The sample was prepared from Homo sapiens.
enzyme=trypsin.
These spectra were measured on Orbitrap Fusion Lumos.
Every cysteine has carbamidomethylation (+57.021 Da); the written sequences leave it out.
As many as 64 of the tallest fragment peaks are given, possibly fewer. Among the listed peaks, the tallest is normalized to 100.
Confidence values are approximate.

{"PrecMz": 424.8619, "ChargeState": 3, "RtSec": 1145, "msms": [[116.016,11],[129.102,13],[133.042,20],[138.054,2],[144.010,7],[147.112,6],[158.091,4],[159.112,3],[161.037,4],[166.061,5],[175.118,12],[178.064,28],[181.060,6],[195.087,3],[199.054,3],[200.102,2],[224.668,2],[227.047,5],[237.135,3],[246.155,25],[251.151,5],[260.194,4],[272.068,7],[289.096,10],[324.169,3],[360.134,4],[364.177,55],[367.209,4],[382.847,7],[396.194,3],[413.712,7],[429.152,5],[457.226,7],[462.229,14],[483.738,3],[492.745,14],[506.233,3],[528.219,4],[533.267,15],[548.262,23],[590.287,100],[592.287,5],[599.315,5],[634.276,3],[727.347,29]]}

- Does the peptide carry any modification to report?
  Negative.

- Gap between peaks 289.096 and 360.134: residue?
  Gap of 71.038 observed, consistent with residue mass 71.037 for alanine (A).

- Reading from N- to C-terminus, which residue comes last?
  R = arginine.

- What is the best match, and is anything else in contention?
  CQASVHGASEAR
Probability: 0.99

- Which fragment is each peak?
  a1 at 133.042, y1-NH3 at 158.091, y1 at 175.118, internal HG at 195.087, internal QA at 200.102, internal VH at 237.135, y2 at 246.155, b2-NH3 at 272.068, b2 at 289.096, internal SVH at 324.169, b3 at 360.134, y7++ at 364.177, y8++ at 413.712, b4-H2O at 429.152, y9++ at 457.226, y4 at 462.229, y10-H2O++ at 483.738, y10++ at 492.745, b5-H2O at 528.219, y5 at 533.267, y11-NH3++ at 548.262, y6 at 590.287, y7 at 727.347

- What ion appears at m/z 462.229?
  At m/z 462.229 the ion is y4, which denotes the last 4 residues (SEAR), charge 1+.

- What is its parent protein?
  Protein O-linked-mannose beta-1,4-N-acetylglucosaminyltransferase 2 (POMGNT2, Q8NAT1), residues 490 to 501.